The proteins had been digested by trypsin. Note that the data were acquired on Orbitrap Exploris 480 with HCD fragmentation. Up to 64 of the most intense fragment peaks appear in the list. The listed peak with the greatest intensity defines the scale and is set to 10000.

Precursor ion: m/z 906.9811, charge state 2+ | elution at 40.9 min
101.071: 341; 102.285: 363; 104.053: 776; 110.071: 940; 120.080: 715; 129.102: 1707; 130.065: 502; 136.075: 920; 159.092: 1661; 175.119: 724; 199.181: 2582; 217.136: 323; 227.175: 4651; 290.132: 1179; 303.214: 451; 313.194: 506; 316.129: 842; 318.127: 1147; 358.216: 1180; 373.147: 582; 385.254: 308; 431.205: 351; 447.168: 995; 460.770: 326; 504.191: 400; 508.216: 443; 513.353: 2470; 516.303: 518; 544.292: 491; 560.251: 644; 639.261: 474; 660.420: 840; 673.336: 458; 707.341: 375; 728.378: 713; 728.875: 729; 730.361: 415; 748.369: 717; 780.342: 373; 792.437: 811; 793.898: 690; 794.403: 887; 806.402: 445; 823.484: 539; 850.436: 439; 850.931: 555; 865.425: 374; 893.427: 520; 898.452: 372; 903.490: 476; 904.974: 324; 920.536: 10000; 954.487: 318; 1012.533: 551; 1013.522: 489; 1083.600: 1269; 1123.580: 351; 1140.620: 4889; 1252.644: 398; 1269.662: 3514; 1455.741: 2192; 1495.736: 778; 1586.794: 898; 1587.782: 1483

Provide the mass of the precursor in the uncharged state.
Result 1811.948 Da; calc: (m/z − 1.00728) × 2.

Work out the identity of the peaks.
y2 (303.214), y4 (513.353), y5 (660.420), y6 (823.484), y7 (920.536), y7^2+ (460.770), y8 (1083.600), y9 (1140.620), y10 (1269.662), y11 (1455.741), y11^2+ (728.378), y12 (1586.794), y12^2+ (793.898), y13^2+ (850.436), b2 (227.175), b3 (358.216), b4 (544.292), b5 (673.336), b6 (730.361), b7 (893.427), y1-18 (129.102), y10-17 (1252.644), a2 (199.181), a4 (516.303), a7 (865.425), MW-28 internal (290.132), WE internal (316.129), MW internal (318.127), MWE internal (447.168), MWEG internal (504.191), LMWE internal (560.251), M immonium (104.053), F immonium (120.080), Y immonium (136.075), W immonium (159.092), y11^2+ isotope (728.875), y12^2+ isotope (794.403), y13^2+ isotope (850.931)

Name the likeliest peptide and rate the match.
ILMWEGYPYFPLRK, 99%